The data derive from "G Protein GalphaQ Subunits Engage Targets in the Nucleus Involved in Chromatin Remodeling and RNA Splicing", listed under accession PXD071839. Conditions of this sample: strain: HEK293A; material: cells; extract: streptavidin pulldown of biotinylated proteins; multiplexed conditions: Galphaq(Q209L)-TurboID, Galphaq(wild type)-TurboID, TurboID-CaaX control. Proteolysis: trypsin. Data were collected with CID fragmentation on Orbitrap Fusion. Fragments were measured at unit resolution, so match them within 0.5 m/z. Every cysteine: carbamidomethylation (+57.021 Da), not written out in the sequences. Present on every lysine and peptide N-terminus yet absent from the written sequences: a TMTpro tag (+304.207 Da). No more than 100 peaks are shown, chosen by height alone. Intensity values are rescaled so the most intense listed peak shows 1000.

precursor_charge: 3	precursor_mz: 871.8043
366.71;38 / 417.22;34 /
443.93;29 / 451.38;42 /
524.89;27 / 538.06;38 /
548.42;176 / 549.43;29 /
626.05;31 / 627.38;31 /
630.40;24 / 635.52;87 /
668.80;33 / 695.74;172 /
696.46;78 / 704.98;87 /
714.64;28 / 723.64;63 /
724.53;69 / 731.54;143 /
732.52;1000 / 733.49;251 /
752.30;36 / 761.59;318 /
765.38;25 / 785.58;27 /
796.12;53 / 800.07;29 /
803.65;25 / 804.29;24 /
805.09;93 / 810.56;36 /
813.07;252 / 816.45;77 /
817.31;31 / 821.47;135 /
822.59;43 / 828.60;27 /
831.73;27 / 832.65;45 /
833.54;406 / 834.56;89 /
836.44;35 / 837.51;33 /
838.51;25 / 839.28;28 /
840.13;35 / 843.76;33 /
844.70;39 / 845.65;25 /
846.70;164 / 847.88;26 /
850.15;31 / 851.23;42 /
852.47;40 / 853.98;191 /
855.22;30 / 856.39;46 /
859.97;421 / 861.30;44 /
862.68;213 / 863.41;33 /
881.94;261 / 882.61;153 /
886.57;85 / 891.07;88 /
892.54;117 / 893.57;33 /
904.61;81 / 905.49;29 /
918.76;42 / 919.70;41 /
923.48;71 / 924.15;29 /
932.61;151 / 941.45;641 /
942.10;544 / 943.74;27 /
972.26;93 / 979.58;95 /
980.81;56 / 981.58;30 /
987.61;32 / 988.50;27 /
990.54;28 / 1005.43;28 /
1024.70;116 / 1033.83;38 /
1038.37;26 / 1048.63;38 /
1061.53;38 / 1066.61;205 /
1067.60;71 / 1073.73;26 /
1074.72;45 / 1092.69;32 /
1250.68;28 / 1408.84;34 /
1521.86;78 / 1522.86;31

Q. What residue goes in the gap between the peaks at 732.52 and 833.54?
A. Subtraction gives 101.02, which matches the residue mass of threonine (T) (101.05).

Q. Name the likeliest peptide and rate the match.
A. {"TDNSVASSPSSAISTATPSPK": "99%"}

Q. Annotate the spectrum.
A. 451.38 y1; 548.42 y2; 549.43 y2 isotope; 635.52 y3; 704.98 b12++; 732.52 y4; 733.49 y4 isotope; 761.59 b13++; 805.09 b14++; 821.47 b5; 822.59 b5 isotope; 833.54 y5; 834.56 y5 isotope; 846.70 b15-H2O++; 881.94 b16-H2O++; 886.57 y6-H2O; 891.07 b16++; 892.54 b6; 893.57 b6 isotope; 904.61 y6; 905.49 y6 isotope; 932.61 b17-H2O++; 941.45 b17++; 979.58 b7; 987.61 y7-H2O; 1024.70 b19-H2O++; 1048.63 b8-H2O; 1066.61 b8; 1067.60 b8 isotope; 1074.72 y8-H2O; 1092.69 y8; 1250.68 b10; 1408.84 b12; 1521.86 b13; 1522.86 b13 isotope

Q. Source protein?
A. Lysine-specific demethylase 6A (KDM6A, O15550), residues 811 to 831.

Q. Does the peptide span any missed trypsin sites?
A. None were missed.

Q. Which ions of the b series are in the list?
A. b5, b6, b7, b8, b10, b12, b13, b14, b16 and b17.